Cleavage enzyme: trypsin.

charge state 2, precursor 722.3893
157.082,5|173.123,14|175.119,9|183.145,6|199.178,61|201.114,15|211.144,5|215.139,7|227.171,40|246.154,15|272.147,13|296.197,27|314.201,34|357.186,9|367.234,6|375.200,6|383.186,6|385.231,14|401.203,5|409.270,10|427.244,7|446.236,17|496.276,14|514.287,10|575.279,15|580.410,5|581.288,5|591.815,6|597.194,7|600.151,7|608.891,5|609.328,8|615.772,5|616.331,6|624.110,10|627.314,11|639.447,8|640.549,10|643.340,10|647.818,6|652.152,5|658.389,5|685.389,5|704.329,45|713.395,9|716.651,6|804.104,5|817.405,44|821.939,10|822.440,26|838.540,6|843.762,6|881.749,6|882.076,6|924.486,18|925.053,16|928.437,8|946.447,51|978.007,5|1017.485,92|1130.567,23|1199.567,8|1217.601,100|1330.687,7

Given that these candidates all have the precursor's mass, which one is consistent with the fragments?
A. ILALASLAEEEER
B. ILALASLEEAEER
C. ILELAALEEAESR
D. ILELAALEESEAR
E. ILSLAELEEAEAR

Selected: E, ILSLAELEEAEAR.

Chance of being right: 99%
Peaks accounted for: 175.12: y(1) | 246.15: y(2) | 375.20: y(3) | 446.24: y(4) | 575.28: y(5) | 817.41: y(7) | 946.45: y(8) | 1017.49: y(9) | 1130.57: y(10) | 1217.60: y(11) | 1330.69: y(12) | 357.19: y(3)-H2O | 928.44: y(8)-H2O | 296.20: b(3)-H2O | 199.18: a(2) | 401.20: int SLAE